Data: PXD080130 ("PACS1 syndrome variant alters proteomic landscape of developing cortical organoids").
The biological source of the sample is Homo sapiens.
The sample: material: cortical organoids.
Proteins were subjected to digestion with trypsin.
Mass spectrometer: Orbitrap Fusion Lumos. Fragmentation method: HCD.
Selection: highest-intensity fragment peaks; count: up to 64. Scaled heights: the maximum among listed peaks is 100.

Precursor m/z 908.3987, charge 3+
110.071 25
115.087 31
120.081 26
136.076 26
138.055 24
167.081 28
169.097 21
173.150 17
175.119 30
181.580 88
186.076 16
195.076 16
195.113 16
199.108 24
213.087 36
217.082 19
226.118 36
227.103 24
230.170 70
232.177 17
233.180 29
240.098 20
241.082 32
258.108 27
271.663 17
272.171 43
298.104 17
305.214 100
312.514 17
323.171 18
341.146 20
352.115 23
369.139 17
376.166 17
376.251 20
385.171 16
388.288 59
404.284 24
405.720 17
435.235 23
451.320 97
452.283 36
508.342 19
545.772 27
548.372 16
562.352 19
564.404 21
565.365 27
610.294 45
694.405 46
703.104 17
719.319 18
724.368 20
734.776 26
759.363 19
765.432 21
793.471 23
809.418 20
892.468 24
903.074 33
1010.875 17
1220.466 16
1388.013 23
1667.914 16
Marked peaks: [(451.320, "y1"), (793.471, "y4"), (452.283, "b1"), (565.365, "b2"), (694.405, "b3"), (562.352, "y2-H2O"), (892.468, "b5-H3PO4"), (120.081, "F immonium"), (305.214, "whole tag")]
Putative IDs: {"(tmtpro)-FLET(ph)DS(ph)EEEQEEVNEK(tmtpro)": "90%"}
Modifications: a TMTpro tag on the N-terminus, phosphorylation on T4, phosphorylation on S6 and a TMTpro tag on K16
Monoisotopic mass: 2722.1797 Da
Measured neutral mass: 2722.174 Da